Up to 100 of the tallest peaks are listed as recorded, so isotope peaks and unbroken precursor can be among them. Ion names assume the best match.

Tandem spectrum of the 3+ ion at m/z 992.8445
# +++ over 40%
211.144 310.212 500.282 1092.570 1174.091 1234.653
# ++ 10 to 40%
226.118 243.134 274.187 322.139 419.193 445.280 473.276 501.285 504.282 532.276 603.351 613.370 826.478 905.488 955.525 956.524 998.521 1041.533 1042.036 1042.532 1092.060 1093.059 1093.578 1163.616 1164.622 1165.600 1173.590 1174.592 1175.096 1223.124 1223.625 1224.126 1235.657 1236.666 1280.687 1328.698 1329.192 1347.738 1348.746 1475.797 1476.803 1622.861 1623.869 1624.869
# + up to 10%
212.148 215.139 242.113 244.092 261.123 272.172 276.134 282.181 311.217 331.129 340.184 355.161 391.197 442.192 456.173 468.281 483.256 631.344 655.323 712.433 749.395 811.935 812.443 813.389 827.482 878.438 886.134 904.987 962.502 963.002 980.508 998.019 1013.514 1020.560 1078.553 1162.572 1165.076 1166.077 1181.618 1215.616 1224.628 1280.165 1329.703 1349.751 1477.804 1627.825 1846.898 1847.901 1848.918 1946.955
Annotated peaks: 500.282 (y4+), 613.370 (y5+ +I), 712.433 (y6+ +V), 826.478 (y7+ +N), 955.525 (y8+ +E), 1092.570 (y9+ +H), 1163.616 (y10+ +A), 1234.653 (y11+ +A), 1347.738 (y12+ +I), 1475.797 (y13+ +Q), 1622.861 (y14+ +F), 811.935 (y14++), 904.987 (y16++ +SV), 962.502 (y17++ +D), 998.019 (y18++ +A), 1041.533 (y19++ +S), 1092.060 (y20++ +T), 1173.590 (y21++ +Y), 1223.124 (y22++ +V), 322.139 (b3+ +TGY), 419.193 (b4+ +P), 532.276 (b5+ +I), 631.344 (b6+ +V), 483.256 (y4-NH3+), 1165.076 (y21-NH3++), 391.197 (a4+), 504.282 (a5+), 603.351 (a6+), 211.144 (internal-PI), 244.092 (internal-EN), 261.123 (internal-YP), 276.134 (internal-FQ), 310.212 (internal-PIV), 473.276 (internal-YPIV), 212.148 (internal-PI M+1), 311.217 (internal-PIV M+1), 501.285 (y4+ M+1), 812.443 (y14++ M+1), 827.482 (y7+ M+1), 905.488 (y16++ M+1), 956.524 (y8+ M+1), 963.002 (y17++ M+1), 998.521 (y18++ M+1), 1042.036 (y19++ M+1), 1042.532 (y19++ M+2), 1093.578 (y9+ M+1), 1164.622 (y10+ M+1), 1174.091 (y21++ M+1), 1174.592 (y21++ M+2), 1175.096 (y21++ M+3), 1223.625 (y22++ M+1), 1224.126 (y22++ M+2), 1224.628 (y22++ M+3), 1235.657 (y11+ M+1), 1236.666 (y11+ M+2), 1348.746 (y12+ M+1), 1349.751 (y12+ M+2), 1476.803 (y13+ M+1), 1477.804 (y13+ M+2), 1623.869 (y14+ M+1), 1624.869 (y14+ M+2)
Best hit: TGYPIVYTSADSVFQIAAHENVIPVER
Chance of being right: 0.99
Modifications: none
Chemical formula: C135H206N34O42
Calculated monoisotopic mass: 2975.5029 Da
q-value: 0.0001
Organism: Acetivibrio thermocellus
Measured neutral mass: 2975.512 Da
Order not shown by the fragments: T1-Y3, S12-V13, P24-R27

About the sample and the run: Conditions of this sample: organism: SEM1b microbial consortium (Ruminiclostridium thermocellum, Coprothermobacter proteolyticus, Methanothermobacter thermautotrophicus and others); material: cells from culture; medium: spruce cellulose medium; time: 13 h. The protease here was trypsin. The fragmentation method was HCD, and the measurements were made on Q Exactive.